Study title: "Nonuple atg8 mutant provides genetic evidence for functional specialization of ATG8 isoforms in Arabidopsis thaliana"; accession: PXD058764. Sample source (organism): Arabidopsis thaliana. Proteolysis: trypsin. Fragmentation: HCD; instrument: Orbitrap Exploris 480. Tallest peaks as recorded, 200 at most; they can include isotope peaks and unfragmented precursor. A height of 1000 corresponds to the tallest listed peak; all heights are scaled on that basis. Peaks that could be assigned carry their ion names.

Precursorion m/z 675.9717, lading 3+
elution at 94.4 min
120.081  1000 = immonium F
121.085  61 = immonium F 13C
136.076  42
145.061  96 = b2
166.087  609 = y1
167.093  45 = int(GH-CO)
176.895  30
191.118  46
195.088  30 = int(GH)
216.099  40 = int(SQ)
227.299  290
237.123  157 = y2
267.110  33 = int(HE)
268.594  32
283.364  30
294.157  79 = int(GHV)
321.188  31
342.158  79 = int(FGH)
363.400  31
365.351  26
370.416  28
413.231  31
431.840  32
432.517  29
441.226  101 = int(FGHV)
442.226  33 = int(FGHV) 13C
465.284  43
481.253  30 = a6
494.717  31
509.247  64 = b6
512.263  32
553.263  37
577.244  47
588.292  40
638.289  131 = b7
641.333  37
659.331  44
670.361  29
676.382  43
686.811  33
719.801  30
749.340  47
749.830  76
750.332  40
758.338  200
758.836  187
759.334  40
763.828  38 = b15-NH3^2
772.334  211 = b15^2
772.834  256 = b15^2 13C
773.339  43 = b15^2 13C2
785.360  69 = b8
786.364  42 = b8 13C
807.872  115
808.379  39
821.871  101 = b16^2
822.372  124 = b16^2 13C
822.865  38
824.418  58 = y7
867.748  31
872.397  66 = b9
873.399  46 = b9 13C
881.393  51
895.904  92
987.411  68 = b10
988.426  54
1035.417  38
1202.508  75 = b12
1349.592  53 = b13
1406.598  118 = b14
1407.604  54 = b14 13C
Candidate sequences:
#1 SGGGIHEFSDSQFGHVFAF | 99%
Modified residues: none | Chemical formula: C93H124N24O28 | Error: -4.2 ppm | Matched intensity: 65% | Cleavages seen: 13 of 18 | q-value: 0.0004 | Observed mass: 2024.893 Da | Cleavage: one end was not made by the enzyme | Stretches of unproven order: S1-G2, G3-H6, S11-Q12